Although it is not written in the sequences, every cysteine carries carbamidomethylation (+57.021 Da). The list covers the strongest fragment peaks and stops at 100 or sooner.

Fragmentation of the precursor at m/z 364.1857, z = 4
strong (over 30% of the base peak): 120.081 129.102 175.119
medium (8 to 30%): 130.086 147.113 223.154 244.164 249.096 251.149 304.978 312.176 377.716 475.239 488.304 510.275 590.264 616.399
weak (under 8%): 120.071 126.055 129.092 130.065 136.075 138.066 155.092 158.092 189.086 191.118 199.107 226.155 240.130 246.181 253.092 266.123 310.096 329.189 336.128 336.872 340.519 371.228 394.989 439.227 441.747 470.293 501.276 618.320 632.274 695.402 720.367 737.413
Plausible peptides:
- AFSEHQPRPTQR (prob. 99%)
Modified residues: none
Elemental formula: C62H96N22O19
Calculated mass: 1452.7222 Da
Precursor error: -5.8 ppm
Backbone bonds with an ion: 7 of 11
Protein's organism: Mus musculus
Measured neutral mass: 1452.714 Da
Peak annotations:
120.081,imm F
158.092,y1-NH3
175.119,y1
191.118,a2
329.189,y5 2+
340.519,y8 3+
377.716,y6 2+
441.747,y7 2+
501.276,y4
510.275,y8 2+
618.320,y10 2+
737.413,y6-NH3

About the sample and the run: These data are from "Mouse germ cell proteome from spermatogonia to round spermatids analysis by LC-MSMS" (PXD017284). The analysed material came from Mus musculus. Experimental condition: material: male germ cells; fraction: fraction 3. The protein sample was treated with trypsin for digestion. The peptide ions were fragmented by HCD; the mass spectrometer was Q Exactive HF.